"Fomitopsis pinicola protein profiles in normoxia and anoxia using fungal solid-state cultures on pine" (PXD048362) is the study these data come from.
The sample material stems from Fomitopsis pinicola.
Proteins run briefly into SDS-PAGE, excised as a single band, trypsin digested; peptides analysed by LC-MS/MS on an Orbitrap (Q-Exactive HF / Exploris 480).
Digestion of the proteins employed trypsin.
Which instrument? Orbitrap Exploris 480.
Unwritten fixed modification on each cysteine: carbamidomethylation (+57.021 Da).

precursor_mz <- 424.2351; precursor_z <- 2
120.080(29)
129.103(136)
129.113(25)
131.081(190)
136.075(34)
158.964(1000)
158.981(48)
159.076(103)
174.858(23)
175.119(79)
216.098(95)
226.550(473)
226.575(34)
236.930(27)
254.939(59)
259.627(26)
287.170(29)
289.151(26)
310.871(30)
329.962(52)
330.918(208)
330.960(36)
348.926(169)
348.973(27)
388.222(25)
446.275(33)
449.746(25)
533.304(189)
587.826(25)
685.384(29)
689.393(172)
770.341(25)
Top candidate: SAGVSTGIR - very strong, 99%
Modifications: none
Elemental formula: C34H62N12O13
Monoisotopic mass: 846.4559 Da
Mass error: -0.3 ppm
Cleavages seen: 5 of 8
Precursor neutral mass: 846.456 Da
Stretches of unproven order: S1-A2, T6-I8
Matched peaks: [(175.12, "y1"), (446.28, "y4"), (533.30, "y5"), (689.39, "y7"), (159.08, "b2"), (216.10, "b3"), (131.08, "a2"), (129.11, "immonium R")]